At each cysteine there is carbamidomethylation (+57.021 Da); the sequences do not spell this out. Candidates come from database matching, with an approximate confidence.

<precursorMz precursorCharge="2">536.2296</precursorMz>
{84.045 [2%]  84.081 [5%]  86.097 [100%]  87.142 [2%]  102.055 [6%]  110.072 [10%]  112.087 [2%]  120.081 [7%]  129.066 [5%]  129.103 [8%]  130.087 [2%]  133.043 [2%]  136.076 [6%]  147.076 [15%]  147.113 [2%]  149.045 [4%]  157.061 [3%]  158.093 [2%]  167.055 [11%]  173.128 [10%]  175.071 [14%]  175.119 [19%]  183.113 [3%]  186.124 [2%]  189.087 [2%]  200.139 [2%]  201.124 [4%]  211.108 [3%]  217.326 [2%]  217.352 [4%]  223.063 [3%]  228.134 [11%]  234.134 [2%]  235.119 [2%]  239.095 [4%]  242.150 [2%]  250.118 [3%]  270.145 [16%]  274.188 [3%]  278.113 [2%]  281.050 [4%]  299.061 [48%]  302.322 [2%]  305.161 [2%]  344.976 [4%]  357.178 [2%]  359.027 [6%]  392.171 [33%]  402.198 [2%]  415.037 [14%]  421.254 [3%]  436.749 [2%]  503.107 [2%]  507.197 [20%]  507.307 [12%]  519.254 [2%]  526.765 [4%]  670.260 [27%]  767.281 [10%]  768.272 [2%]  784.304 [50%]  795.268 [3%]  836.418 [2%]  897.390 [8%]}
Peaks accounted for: imm. L/I (86.097) | imm. R-NH3 (112.087) | imm. C(cam) (133.043) | imm. Y (136.076) | a2 (147.076) | b2-H2O (157.061) | y1-NH3 (158.093) | internal SI-CO (173.128) | b2 (175.071) | y1 (175.119) | internal SI-H2O (183.113) | internal IN-CO (200.139) | internal SI (201.124) | internal IN (228.134) | internal NY-CO (250.118) | b3-H2O (270.145) | internal NY (278.113) | y3 (392.171) | b4 (402.198) | y4 (507.197) | y5 (670.260) | y6-NH3 (767.281) | y6 (784.304) | y7 (897.390)
Match: SSINYDGCR
Chance of being right: 99%
Modified residues: only the fixed ones; Elemental formula: C42H66N14O17S; Calculated monoisotopic mass: 1070.4451 Da; Error: -0.4 ppm; Explained intensity: 63%; Bonds covered: 6 of 8; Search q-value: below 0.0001; Species: Giardia duodenalis

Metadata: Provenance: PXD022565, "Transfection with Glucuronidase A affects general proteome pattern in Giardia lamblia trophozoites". Organism(s): Giardia duodenalis assemblage B. Experimental condition: strain: WBC6; material: trophozoites; genotype: wild type (untransfected); medium: modified TYI-S-33. Enzyme: trypsin. Mass spectrometer: Q Exactive HF. Fragmentation method: HCD.